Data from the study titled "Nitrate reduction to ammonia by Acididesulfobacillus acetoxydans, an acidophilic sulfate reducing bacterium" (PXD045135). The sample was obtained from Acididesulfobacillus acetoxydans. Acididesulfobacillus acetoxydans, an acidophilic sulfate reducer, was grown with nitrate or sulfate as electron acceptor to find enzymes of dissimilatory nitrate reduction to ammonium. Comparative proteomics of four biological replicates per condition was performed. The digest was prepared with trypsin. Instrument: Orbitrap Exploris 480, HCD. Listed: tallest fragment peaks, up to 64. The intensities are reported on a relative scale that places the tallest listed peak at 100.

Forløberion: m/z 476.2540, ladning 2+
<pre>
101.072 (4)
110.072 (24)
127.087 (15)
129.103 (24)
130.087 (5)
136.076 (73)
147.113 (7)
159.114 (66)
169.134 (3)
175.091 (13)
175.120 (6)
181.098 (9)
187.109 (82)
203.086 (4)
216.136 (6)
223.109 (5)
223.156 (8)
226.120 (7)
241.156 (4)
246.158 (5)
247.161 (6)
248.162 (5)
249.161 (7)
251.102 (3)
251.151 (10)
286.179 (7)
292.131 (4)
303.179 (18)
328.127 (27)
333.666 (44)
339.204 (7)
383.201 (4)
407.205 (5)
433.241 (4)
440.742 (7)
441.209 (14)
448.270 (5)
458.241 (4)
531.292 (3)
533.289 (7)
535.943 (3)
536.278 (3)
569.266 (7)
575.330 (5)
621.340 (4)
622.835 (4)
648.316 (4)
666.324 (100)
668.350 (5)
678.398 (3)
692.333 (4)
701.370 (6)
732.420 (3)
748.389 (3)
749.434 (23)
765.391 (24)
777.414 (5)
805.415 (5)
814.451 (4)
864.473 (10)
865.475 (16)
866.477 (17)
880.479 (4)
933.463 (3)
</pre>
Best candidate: SVVPQLHGD
Confidence: 0.99
PTMs: none | Monoisotopic mass: 950.4821 Da | Bond coverage: 5 of 8 | Protein match: Threonine--tRNA ligase (thrS, A0A8S0Y1T8) | Protein positions: 636-644 | Neutral mass: 950.493 Da | Order not shown by the fragments: S1-V2, H7-D9
Assigned peaks: y(6) at 666.324, b(2) at 187.109, a(2) at 159.114, y(6)^2+ at 333.666, y(3) at 328.127, Imm-H at 110.072, y(7) at 765.391, y(4) at 441.209, LH internal at 251.151, LH-28 internal at 223.156, b(3) at 286.179, PQL internal at 339.204, PQ internal at 226.120, PQLHG internal at 533.289, y(5) at 569.266, y(7)^2+ at 383.201, y(6)-18 at 648.316, Imm-Q at 101.072